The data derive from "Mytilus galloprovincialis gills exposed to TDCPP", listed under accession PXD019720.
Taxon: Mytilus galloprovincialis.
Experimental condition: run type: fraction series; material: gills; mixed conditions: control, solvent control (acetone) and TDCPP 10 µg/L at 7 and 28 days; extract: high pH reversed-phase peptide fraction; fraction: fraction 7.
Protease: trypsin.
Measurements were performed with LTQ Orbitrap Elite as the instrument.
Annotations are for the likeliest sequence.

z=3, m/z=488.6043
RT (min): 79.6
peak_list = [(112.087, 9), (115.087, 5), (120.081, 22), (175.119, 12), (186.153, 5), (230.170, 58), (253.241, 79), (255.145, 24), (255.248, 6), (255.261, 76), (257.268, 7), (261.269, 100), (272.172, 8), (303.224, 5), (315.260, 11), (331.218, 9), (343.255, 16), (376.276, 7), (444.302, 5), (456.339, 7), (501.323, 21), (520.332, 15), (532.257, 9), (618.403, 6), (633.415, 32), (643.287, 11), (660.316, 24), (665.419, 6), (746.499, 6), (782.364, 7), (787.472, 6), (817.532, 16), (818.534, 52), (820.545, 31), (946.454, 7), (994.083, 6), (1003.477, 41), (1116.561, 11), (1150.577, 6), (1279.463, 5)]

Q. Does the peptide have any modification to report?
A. Yes. Reportable: a TMT 6/10/11-plex tag on the N-terminus.

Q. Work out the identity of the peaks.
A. 175.12: y1 +R, 272.17: y2 +P, 532.26: y4 +EM, 660.32: y5 +Q, 331.22: b1 +[TMT6plex]-T, 444.30: b2 +I, 501.32: b3 +G, 255.15: y2-NH3, 643.29: y5-NH3, 946.45: y7-NH3, 1003.48: y8-NH3, 1116.56: y9-NH3, 787.47: b5-NH3, 303.22: a1, 112.09: imm(R-NH3), 120.08: imm(F), 230.17: cleaved tag

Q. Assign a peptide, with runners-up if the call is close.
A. [TMT6plex]-TIGFRQEMPR (prob. 0.99)

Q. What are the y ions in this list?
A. y1, y2, y4 and y5.

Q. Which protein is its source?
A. Rootletin (MGAL_10B030738, A0A8B6DTX0), residues 1482 to 1491.